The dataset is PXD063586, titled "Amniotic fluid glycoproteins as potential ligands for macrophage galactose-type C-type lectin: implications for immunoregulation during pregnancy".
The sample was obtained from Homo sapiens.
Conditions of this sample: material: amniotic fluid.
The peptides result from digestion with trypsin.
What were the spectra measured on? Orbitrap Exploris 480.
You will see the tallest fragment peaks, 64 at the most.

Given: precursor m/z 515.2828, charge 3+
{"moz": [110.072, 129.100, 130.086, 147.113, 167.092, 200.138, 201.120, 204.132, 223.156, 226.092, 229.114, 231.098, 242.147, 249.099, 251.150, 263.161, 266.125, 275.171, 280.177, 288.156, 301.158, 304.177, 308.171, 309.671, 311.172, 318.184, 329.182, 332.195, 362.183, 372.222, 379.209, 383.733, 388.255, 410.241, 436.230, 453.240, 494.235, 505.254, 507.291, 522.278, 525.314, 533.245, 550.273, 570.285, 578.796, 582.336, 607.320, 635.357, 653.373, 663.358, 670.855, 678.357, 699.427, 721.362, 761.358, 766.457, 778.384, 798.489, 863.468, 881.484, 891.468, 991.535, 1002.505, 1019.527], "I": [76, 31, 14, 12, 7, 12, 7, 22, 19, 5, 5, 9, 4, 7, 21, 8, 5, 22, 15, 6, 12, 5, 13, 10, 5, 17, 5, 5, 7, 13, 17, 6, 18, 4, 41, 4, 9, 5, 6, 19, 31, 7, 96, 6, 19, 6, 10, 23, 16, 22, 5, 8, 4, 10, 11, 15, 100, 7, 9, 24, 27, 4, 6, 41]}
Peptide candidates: {"[Carbamidomethyl]-HIQNIDIQHLAGK": 0.40, "H[Carbamidomethyl]IQNIDIQHLAGK": 0.30}
Same sequence; the site is what is uncertain.
Neutral mass: 1542.827 Da
Marked peaks (top candidate):
- Imm-H, 110.07
- y1-NH3+, 130.09
- y1+, 147.11
- a1+, 167.09
- y2+, 204.13
- internal HL-CO, 223.16
- internal HL, 251.15
- y5++, 263.16
- internal QH, 266.13
- y3+, 275.17
- a2+, 280.18
- b2+, 308.17
- internal IQH, 379.21
- y7++, 383.73
- y4+, 388.26
- b3+, 436.23
- internal DIQH, 494.24
- a4+, 522.28
- y5+, 525.31
- b4-NH3+, 533.25
- b4+, 550.27
- b9-NH3++, 570.29
- b9++, 578.80
- y6+, 653.37
- b5+, 663.36
- b11++, 670.86
- b6-NH3+, 761.36
- y7+, 766.46
- b6+, 778.38
- y8-H2O+, 863.47
- y8+, 881.48
- b7+, 891.47
- a8+, 991.54
- b8-NH3+, 1002.51
- b8+, 1019.53